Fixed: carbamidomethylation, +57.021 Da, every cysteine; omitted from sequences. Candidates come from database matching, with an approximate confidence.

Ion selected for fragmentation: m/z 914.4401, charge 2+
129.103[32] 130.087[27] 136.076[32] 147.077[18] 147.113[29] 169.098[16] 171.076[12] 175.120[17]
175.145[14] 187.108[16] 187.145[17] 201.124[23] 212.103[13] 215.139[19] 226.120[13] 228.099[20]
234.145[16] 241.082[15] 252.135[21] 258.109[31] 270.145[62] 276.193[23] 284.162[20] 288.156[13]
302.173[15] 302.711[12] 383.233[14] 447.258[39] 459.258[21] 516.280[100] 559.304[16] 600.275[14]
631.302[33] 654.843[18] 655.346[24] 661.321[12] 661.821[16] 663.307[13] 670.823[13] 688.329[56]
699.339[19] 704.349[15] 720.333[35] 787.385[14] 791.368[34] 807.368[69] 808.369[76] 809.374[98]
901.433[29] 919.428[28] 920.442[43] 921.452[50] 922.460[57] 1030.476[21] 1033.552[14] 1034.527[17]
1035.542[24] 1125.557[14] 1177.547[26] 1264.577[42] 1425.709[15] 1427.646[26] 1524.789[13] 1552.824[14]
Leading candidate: VSTLYSFENVGN[Deamidated]GPQSK - 99%
Modified residues: deamidation on N12
Monoisotopic mass: 1826.8687 Da
Precursor error: -1.6 ppm
Intensity explained: 38%
Cleavages seen: 14 of 16
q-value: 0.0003
Neutral mass: 1826.866 Da
Annotated peaks:
- y1-H2O, 129.10
- y1-NH3, 130.09
- Y immonium, 136.08
- y1, 147.11
- b2-H2O, 169.10
- b2, 187.11
- y2, 234.15
- b3-H2O, 270.15
- int(STL-H2O), 284.16
- b3, 288.16
- int(STL), 302.17
- b4-H2O, 383.23
- y4, 459.26
- y5, 516.28
- y6, 631.30
- y7, 688.33
- y8, 787.39
- y9, 901.43
- y10, 1030.48
- y11, 1177.55
- y12, 1264.58
- y13, 1427.65

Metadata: Species in the dataset: Caenorhabditis elegans and Homo sapiens. Digestion enzyme: trypsin. For these measurements the instrument was Q Exactive HF and fragmentation was done by HCD.